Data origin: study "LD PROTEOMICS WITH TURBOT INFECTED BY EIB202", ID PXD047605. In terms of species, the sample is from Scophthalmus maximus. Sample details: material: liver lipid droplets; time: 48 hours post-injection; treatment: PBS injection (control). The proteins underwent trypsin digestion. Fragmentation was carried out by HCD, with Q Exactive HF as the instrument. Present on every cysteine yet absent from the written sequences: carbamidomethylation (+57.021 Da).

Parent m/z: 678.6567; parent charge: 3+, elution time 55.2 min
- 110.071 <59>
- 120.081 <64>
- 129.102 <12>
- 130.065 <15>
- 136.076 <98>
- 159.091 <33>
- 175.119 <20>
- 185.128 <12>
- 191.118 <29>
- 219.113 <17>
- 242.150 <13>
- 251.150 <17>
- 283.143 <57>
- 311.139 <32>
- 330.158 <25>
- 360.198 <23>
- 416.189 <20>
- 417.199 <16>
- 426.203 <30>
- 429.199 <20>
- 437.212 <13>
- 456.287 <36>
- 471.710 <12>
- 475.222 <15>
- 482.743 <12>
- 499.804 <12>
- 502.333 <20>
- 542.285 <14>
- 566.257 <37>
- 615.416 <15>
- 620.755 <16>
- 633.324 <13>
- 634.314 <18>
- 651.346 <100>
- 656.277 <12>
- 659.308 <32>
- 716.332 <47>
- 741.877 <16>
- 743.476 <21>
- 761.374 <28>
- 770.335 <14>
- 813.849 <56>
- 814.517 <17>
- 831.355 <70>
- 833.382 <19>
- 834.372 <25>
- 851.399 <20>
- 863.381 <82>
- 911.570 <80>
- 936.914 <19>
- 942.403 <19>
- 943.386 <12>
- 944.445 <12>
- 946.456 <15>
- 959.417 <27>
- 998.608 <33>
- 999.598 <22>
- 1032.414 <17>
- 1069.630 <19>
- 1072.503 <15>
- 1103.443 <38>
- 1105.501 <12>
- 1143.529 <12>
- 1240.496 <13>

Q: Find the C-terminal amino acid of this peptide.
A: Arginine, symbol R.

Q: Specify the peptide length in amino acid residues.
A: The peptide has 19 residues.

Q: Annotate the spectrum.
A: 175.12 -> y1 +R | 360.20 -> y3 +AN | 475.22 -> y4 +D | 659.31 -> y6 +PS | 330.16 -> y6++ | 716.33 -> y7 +G | 831.36 -> y8 +N[Deamidated] | 416.19 -> y8++ | 959.42 -> y9 +Q | 1072.50 -> y10 +L | 1143.53 -> y11 +A | 851.40 -> y16++ | 219.11 -> b2 +AF | 634.31 -> b6 | 942.40 -> y9-NH3 | 944.45 -> b9-H2O | 191.12 -> a2 | 120.08 -> imm. F | 159.09 -> imm. W

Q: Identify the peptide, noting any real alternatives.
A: AFNTLSAWALQN[Deamidated]GPSDANR
P(correct): 90%

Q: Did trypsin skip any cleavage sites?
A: Count: 0.

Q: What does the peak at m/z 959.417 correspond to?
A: That's y9 at m/z 959.417, in other words the last 9 residues (QNGPSDANR), charge 1+.

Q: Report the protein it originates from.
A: Putative metalloreductase STEAP4 (SMAX5B_011760, A0A2U9AYC5), residues 161 to 179 (shared; other genes: 1).